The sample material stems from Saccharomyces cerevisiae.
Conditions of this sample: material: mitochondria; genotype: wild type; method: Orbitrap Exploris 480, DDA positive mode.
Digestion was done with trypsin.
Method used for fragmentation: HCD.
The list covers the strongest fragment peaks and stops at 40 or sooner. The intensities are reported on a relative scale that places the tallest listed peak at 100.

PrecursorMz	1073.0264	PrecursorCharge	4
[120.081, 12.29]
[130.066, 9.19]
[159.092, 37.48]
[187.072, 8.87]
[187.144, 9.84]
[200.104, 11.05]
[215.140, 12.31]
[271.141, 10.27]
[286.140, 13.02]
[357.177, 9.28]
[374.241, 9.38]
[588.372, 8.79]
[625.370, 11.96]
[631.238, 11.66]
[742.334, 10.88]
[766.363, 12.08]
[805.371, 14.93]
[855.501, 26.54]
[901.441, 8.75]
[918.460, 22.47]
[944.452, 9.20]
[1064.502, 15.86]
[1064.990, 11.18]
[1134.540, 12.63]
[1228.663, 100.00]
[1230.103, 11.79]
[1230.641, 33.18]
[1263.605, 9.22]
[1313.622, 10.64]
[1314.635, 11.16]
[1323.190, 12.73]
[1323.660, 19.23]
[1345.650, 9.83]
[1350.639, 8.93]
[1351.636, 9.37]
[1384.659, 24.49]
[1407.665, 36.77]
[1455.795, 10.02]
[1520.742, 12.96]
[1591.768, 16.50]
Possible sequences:
* DAVALEDKEYPNWLWSVLDSDHVVEHAAEDPEGQALLK (confidence 0.60)
Peak labels: {"159.092": "imm. W", "187.072": "b2+", "187.144": "y3++", "286.140": "b3+", "357.177": "b4+", "766.363": "b13++", "855.501": "y8+", "1134.540": "b10+", "1230.103": "y23++", "1314.635": "y24-NH3++", "1345.650": "b12+", "1520.742": "y27-H2O++"}